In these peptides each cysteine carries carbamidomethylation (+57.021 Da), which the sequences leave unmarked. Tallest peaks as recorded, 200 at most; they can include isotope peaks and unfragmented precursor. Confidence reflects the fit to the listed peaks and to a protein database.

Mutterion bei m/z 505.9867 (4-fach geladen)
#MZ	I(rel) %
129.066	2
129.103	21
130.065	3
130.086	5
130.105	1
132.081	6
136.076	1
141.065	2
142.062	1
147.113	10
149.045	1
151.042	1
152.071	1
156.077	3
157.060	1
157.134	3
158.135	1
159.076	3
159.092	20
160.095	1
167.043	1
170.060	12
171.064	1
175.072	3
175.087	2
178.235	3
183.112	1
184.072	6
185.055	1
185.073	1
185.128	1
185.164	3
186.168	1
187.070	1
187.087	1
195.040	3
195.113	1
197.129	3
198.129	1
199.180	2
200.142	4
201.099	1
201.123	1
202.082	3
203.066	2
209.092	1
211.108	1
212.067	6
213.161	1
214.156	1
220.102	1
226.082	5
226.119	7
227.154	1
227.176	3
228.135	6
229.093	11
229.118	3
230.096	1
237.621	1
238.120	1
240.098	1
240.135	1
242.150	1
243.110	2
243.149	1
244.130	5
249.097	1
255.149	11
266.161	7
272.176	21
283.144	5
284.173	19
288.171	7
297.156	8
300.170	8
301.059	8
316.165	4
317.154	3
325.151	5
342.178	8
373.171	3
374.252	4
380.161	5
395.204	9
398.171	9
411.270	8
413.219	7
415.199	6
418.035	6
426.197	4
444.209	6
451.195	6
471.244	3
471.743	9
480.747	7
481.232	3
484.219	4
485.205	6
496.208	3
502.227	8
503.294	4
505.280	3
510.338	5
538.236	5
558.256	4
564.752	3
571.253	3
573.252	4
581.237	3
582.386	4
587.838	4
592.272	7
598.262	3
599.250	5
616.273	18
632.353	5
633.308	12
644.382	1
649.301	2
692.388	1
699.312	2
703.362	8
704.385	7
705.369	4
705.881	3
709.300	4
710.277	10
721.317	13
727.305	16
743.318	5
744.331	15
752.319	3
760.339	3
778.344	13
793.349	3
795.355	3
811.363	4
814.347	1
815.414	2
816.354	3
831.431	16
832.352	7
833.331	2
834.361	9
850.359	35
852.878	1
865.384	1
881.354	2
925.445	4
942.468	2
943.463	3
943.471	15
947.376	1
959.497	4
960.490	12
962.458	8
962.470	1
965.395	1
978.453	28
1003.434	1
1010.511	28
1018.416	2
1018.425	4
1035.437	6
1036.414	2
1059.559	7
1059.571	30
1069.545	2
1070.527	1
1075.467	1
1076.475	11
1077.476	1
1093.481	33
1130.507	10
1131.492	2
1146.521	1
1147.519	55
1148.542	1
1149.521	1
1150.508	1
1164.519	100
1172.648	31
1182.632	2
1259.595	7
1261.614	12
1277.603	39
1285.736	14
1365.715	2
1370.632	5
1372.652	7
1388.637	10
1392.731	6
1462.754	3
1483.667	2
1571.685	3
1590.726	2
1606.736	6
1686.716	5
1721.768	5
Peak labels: no ion series assigned
Candidates: no peptide assigned

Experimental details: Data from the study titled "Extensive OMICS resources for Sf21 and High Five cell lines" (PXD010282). Organisms in this study: Spodoptera frugiperda and Trichoplusia ni. Conditions of this sample: strain: High Five; material: cells; extract: tryptic peptides, high pH reversed-phase prefractionated; method: MaxQuant Andromeda peak list, HCD FTMS. Proteolysis was carried out with trypsin. Fragment m/z values are singly charged equivalents where a charge could be assigned, and as recorded otherwise.